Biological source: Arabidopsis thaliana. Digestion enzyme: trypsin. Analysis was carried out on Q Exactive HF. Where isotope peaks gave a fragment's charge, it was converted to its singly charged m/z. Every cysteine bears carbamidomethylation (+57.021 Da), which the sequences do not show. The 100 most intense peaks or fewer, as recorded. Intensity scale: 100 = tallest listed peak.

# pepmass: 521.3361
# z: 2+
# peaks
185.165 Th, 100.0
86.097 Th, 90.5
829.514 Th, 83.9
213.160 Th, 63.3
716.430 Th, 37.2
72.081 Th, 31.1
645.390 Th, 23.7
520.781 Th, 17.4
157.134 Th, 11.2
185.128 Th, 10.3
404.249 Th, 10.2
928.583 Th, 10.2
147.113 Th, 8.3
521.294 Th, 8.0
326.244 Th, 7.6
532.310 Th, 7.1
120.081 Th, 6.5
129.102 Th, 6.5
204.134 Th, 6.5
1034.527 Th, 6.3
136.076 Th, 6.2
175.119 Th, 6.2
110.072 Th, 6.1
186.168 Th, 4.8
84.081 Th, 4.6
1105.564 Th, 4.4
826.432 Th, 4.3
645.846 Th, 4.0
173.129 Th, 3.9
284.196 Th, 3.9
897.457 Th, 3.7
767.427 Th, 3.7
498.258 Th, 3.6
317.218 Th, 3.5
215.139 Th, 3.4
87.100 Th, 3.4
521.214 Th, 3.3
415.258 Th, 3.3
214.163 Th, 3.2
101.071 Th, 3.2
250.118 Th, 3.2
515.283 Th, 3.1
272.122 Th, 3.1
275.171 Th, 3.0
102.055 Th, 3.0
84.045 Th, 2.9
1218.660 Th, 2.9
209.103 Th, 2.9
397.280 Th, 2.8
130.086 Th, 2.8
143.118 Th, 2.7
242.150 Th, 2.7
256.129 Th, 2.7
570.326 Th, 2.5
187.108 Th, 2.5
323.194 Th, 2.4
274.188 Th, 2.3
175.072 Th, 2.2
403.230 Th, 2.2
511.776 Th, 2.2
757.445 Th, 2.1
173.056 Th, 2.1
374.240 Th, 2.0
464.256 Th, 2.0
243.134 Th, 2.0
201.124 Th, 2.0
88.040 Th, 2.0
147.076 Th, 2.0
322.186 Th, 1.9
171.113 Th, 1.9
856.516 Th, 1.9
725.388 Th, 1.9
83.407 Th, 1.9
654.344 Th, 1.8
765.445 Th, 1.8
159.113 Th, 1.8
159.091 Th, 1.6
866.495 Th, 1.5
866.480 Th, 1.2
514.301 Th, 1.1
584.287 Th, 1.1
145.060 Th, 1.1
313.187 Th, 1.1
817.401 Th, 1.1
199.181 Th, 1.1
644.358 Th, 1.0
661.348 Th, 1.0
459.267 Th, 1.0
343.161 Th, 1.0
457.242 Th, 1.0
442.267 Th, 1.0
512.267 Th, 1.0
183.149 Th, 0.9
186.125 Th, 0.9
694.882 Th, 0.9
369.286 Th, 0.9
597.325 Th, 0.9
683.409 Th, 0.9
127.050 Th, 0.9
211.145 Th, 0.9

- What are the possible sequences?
  IVLALQSGLK - 98%

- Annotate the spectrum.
  72.08: imm. V, 84.05: imm. Q-NH3, 84.08: imm. K-NH3, 86.10: imm. L/I, 87.10: imm. L/I iso1, 101.07: imm. Q, 127.05: internal SG-H2O, 129.10: y1-H2O, 130.09: y1-NH3, 143.12: internal GL-CO, 145.06: internal SG, 147.11: y1, 157.13: internal LA-CO, 171.11: internal GL, 185.13: internal LA, 185.17: a2, 186.17: a2 iso1, 213.16: b2, 214.16: b2 iso1, 242.15: internal LQ, 284.20: internal VLA, 313.19: internal ALQ, 317.22: y3, 326.24: b3, 369.29: a4, 397.28: b4, 404.25: y4, 415.26: y8++, 514.30: y5-H2O, 515.28: y5-NH3, 532.31: y5, 645.39: y6, 716.43: y7, 765.45: b8-NH3, 829.51: y8, 928.58: y9

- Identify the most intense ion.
  The peak at m/z 185.165 comes from a2, that is, the first 2 residues (IV), charge 1+, minus CO.

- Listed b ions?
  b2, b3 and b4.

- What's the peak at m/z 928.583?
  m/z 928.583: y9, the last 9 residues (VLALQSGLK), charge 1+.